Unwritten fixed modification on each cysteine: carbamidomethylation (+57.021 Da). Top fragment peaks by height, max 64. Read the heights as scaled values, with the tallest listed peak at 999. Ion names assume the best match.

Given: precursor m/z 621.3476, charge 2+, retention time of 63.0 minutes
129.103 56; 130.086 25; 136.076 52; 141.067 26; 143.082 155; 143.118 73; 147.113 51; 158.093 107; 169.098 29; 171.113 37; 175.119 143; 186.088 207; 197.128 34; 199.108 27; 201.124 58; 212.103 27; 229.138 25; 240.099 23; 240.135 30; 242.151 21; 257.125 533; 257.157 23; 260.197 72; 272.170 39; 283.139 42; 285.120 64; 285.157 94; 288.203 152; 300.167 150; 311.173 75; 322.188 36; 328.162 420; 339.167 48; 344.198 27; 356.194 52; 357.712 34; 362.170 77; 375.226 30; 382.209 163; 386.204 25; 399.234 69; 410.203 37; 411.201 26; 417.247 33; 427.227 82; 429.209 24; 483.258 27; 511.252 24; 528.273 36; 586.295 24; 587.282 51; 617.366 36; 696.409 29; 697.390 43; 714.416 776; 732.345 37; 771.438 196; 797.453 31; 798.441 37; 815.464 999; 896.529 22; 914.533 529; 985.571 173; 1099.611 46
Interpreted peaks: 175.12: y1 +R; 288.20: y2 +L; 417.25: y3 +E; 617.37: y5 +TV; 714.42: y6 +P; 357.71: y6²⁺; 815.46: y7 +T; 914.53: y8 +V; 985.57: y9 +A; 1099.61: y10 +N; 143.08: b2 +AA; 257.13: b3 +N; 328.16: b4 +A; 427.23: b5 +V; 528.27: b6 +T; 158.09: y1-NH3; 399.23: y3-H2O; 696.41: y6-H2O; 697.39: y6-NH3; 797.45: y7-H2O; 798.44: y7-NH3; 896.53: y8-H2O; 240.10: b3-NH3; 410.20: b5-NH3; 511.25: b6-NH3; 300.17: a4; 143.12: int AV-CO; 171.11: int AV; 186.09: int AN; 199.11: int TP; 201.12: int VT; 285.16: int NAV; 356.19: int ANAV; 386.20: int NAVT
Candidate sequences:
1. AANAVTPTVELR [0.99]
Modified residues: none | Mass error: +2.5 ppm | Explained intensity: 78% | Cleavages seen: 9 of 11 | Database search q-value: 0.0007 | Neutral mass: 1240.681 Da

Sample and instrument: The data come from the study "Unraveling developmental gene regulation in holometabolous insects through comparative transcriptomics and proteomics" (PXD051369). The sample derives from Bombyx mori. Protease used: trypsin. Instrument: Orbitrap Exploris 480, HCD.